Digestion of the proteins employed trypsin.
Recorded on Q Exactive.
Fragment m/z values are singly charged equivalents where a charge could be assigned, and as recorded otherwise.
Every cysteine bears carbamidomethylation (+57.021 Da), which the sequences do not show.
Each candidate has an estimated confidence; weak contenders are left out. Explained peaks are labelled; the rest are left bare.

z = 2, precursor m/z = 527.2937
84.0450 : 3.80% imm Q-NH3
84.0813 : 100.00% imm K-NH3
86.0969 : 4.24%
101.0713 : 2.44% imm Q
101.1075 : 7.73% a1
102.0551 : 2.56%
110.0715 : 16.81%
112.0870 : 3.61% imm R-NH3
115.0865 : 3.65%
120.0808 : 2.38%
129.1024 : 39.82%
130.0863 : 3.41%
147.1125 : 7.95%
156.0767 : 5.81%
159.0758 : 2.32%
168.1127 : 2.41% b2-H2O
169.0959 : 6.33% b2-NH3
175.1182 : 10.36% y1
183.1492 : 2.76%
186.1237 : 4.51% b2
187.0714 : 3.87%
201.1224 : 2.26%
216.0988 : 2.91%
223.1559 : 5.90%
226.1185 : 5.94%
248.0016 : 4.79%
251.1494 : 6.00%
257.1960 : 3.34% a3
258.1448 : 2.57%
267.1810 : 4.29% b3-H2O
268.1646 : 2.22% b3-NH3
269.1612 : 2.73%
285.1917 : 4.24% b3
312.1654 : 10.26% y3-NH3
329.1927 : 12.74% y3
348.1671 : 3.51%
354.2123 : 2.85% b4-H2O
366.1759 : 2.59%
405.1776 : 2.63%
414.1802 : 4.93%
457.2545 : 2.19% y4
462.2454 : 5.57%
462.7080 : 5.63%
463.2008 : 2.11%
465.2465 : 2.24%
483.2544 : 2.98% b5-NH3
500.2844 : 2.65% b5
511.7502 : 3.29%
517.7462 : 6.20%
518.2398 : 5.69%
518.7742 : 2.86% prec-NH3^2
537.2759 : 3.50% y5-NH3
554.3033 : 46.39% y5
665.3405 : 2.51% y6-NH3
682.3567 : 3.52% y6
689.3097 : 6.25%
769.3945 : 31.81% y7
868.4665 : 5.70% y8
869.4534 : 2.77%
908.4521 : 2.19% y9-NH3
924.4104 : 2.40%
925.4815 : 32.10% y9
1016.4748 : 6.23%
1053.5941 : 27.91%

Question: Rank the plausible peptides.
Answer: KGVSQPQPGR - very strong

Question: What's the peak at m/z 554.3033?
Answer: The ion observed at m/z 554.3033 is y5. It represents the last 5 residues (PQPGR), charge 1+.

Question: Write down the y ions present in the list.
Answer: y1, y3, y4, y5, y6, y7, y8 and y9.